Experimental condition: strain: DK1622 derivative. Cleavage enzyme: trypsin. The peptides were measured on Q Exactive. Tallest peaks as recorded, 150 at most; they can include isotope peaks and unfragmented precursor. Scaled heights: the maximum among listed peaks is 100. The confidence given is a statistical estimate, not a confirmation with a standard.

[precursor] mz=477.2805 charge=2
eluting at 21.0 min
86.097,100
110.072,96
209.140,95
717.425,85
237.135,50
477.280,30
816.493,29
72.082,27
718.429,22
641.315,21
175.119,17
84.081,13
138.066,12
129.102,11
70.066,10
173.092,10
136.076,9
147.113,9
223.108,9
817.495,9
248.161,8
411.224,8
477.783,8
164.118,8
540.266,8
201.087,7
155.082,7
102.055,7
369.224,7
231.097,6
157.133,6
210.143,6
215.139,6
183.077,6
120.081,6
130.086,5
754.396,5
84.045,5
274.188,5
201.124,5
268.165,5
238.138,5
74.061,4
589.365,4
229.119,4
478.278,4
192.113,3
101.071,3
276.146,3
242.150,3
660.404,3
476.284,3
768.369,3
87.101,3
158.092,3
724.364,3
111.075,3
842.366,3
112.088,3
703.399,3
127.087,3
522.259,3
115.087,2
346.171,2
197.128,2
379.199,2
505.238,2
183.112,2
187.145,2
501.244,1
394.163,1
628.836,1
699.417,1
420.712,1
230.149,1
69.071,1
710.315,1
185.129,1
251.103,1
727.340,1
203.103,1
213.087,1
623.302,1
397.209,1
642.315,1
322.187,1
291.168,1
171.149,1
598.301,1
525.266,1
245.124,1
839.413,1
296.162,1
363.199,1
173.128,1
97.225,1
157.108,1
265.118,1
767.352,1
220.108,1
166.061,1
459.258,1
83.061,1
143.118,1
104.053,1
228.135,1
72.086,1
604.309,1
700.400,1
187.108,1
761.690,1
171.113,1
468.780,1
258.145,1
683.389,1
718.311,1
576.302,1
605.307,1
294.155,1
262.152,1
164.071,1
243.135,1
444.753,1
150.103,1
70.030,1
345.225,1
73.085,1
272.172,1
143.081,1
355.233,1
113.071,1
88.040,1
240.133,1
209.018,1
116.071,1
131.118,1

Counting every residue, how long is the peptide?
Residue count: 9.

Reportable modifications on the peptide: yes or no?
Modifications to report: none.

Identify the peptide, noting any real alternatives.
#1 HVGALLTSR, 99%

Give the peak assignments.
{"86.10": "immonium L/I", "110.07": "immonium H", "209.14": "a2", "717.43": "y7", "237.14": "b2", "477.28": "prec^2+", "816.49": "y8", "72.08": "immonium V", "718.43": "y7 13C", "175.12": "y1", "817.50": "y8 13C", "477.78": "prec^2+ 13C", "157.13": "internal AL-CO", "210.14": "a2 13C", "215.14": "internal LT", "238.14": "b2 13C", "74.06": "immonium T", "589.37": "y5", "276.15": "b3-H2O", "242.15": "internal GAL", "660.40": "y6", "87.10": "immonium L/I 13C", "158.09": "y1-NH3", "111.08": "immonium H 13C", "112.09": "immonium R-NH3", "346.17": "y3-NH3", "197.13": "internal LT-H2O", "187.15": "internal LT-CO", "699.42": "y7-H2O", "185.13": "internal AL", "245.12": "y2-NH3", "363.20": "y3", "157.11": "y1-H2O", "459.26": "y4-NH3", "228.14": "internal VGA", "700.40": "y7-NH3", "294.16": "b3", "262.15": "y2", "73.09": "immonium V 13C", "355.23": "internal GALL"}
Likely interfering peptide: EAITEYTK (2+), giving y1 147.11, b2 201.09, y2 248.16, y3 411.22, y4 540.27, y5 641.32, y6 754.40